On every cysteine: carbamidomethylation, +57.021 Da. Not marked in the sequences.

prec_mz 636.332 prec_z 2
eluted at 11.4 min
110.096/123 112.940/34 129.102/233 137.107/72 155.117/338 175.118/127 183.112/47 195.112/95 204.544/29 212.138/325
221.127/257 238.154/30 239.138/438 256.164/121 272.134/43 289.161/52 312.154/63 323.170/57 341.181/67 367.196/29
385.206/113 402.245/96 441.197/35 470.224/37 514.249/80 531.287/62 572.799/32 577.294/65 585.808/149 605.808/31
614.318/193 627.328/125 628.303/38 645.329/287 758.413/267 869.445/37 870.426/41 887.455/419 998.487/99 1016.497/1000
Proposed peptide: (+26.02)-TKEEINELNR
Assignment confidence: 0.85
Alternatives: none of these [0.15]
Calculated monoisotopic mass: 1270.6517 Da
Intensity explained: 62%
Backbone bonds with an ion: 9 of 9
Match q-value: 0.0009
Source protein: Keratin, type II cuticular Hb5 (Krt85, Q9Z2T6)
Organism: Mus musculus
Observed mass: 1270.649 Da
Fragment matches:
175.118 → y1
238.154 → b2-H2O
239.138 → b2-NH3
256.164 → b2
272.134 → y2-NH3
289.161 → y2
323.170 → y5++
367.196 → b3-H2O
385.206 → b3
402.245 → y3
514.249 → b4
531.287 → y4
572.799 → y9++
627.328 → b5
628.303 → y5-NH3
645.329 → y5
758.413 → y6
869.445 → y7-H2O
870.426 → b7
887.455 → y7
998.487 → y8-H2O
1016.497 → y8

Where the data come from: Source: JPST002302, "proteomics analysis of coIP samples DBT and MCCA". The sample was obtained from Mus musculus. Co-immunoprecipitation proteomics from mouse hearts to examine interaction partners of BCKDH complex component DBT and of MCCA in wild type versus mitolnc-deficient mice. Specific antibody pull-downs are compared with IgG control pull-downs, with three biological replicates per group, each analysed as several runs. Conditions of this sample: genotype: wild type; treatment: anti-MCCA antibody pull-down. Protease used: trypsin. The instrument was Q Exactive, and the fragmentation method was HCD.